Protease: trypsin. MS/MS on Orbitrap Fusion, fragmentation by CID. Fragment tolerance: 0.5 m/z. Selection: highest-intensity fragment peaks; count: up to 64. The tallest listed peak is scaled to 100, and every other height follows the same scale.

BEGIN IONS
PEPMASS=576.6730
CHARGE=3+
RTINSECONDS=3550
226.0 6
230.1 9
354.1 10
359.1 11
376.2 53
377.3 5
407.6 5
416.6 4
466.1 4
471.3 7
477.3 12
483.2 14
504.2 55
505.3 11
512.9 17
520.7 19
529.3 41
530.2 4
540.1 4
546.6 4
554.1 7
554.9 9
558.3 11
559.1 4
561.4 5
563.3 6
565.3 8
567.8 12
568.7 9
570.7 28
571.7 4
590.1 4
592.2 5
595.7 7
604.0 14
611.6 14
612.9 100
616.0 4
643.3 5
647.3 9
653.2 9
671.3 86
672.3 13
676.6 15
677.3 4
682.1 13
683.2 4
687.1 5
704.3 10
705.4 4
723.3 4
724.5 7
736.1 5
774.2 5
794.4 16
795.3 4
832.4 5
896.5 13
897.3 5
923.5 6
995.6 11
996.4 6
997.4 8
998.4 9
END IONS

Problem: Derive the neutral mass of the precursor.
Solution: The neutral mass is 1726.997 Da, from (m/z − 1.00728) × 3.

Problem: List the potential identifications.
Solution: (tmt)-QLSLPQQEAQK(tmt)
Probability: 99%

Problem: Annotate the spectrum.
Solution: 376.2 (y(1)); 377.3 (y(1) iso1); 471.3 (b(2)); 504.2 (y(2)); 505.3 (y(2) iso1); 512.9 (b(7)++); 529.3 (y(7)++); 558.3 (b(3)); 559.1 (b(3) iso1); 570.7 (precursor-H2O+++); 604.0 (b(9)-H2O++); 612.9 (b(9)++); 643.3 (a(4)); 671.3 (b(4)); 672.3 (b(4) iso1); 704.3 (y(4)); 705.4 (y(4) iso1); 832.4 (y(5)); 896.5 (b(6)); 897.3 (b(6) iso1)

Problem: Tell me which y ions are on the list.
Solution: y1, y2, y4, y5 and y7.

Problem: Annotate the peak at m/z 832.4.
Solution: The peak at m/z 832.4 comes from y(5), that is, the last 5 residues (QEAQK), charge 1+.

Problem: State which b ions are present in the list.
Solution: b2, b3, b4, b6, b7 and b9.

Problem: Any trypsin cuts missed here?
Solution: Missed cleavages: none.